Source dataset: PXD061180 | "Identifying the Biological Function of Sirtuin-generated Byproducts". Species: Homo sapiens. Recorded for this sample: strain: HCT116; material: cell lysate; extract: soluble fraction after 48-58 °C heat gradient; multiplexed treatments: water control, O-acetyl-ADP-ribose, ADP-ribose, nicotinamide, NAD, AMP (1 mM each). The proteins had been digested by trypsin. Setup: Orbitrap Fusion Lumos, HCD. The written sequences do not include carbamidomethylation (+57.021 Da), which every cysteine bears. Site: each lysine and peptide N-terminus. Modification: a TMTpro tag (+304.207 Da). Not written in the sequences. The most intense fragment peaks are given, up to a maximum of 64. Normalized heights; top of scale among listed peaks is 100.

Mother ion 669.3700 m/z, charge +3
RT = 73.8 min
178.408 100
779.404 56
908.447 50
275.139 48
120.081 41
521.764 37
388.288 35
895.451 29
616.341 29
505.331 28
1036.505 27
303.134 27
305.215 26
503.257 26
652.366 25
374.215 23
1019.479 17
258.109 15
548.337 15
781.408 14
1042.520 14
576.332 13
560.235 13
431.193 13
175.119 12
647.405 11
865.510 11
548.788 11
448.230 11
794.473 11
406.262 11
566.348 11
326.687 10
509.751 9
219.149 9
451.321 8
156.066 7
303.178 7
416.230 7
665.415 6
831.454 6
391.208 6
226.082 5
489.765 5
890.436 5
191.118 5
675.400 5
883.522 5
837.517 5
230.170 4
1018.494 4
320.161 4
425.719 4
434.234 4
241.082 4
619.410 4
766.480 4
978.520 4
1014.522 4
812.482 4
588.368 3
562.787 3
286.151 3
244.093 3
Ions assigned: nothing assigned
Likeliest peptide: unidentified